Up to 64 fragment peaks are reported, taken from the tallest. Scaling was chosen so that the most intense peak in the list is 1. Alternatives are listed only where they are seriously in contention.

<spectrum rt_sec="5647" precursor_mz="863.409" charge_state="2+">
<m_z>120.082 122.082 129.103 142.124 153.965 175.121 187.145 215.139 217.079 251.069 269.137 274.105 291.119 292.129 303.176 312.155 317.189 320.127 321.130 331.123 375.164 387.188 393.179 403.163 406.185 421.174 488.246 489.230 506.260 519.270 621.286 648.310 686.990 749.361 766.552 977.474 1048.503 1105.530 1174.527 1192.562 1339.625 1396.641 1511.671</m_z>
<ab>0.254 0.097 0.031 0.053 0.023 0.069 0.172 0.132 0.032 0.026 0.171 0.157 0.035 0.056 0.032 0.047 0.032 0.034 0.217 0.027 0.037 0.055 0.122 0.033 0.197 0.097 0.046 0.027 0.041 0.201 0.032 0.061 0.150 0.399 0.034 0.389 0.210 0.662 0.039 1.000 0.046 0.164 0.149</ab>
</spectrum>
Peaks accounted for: F immonium = 120.082, y(1) = 175.121, a(2) = 187.145, b(2) = 215.139, internal-TD = 217.079, internal-TDG = 274.105, internal-GFS = 292.129, y(2) = 303.176, b(3)-18 = 312.155, internal-SGAD = 331.123, b(4) = 387.188, y(3) = 406.185, internal-TDGF = 421.174, y(8)^2+ = 489.230, y(4) = 519.270, b(6) = 621.286, y(5) = 648.310, b(10) = 977.474, y(9) = 1048.503, y(10) = 1105.530, y(11) = 1192.562, y(12) = 1339.625, y(13) = 1396.641, y(14) = 1511.671
Best match: ITDGFSGADITEICQR [0.99]
Theoretical neutral mass: 1724.8039 Da | Matched intensity: 72% | Backbone bonds with an ion: 13 of 15 | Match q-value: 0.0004 | Measured neutral mass: 1724.803 Da | Order not fixed by the main ion series: I1-T2, D9-I10

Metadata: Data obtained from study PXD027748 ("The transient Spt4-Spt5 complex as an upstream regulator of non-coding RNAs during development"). Sample: Paramecium tetraurelia. Anti-FLAG M2 agarose immunoprecipitation from whole-cell lysates, glycine or 3xFLAG peptide elution; TCEP reduction, MMTS blocking, trypsin digestion; nanoACQUITY RP-18 nano-LC, 160 min ACN gradient, Q Exactive data-dependent MS/MS. The sample: material: whole-cell extract; time: beginning of sexual cycle (meiosis); medium: WGP medium, then starved; extract: anti-FLAG immunoprecipitate. The digestion used trypsin. The mass spectrometer used for acquisition was Q Exactive.